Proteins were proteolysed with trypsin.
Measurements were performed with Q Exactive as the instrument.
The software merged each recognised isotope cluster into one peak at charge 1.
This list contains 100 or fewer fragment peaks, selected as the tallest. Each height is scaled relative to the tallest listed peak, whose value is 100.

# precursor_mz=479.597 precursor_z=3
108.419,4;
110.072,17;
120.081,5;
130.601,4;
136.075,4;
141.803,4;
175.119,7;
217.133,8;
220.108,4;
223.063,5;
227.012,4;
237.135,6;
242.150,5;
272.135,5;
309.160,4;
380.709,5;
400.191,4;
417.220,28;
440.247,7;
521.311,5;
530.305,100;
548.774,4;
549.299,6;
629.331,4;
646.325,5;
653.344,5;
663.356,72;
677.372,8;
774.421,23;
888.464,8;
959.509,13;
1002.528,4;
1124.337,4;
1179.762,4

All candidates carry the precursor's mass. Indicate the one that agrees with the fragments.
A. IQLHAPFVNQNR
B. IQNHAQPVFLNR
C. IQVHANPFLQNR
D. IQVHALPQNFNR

Candidate C.

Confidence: 99%
Fragment assignments:
mz,ion
175.12,y1
417.22,y3
530.31,y4
677.37,y5
774.42,y6
888.46,y7
959.51,y8
242.15,b2
663.36,b6
380.71,b7++
272.14,y2-NH3
400.19,y3-NH3
646.33,b6-NH3
237.14,internal-VH
110.07,immonium H
120.08,immonium F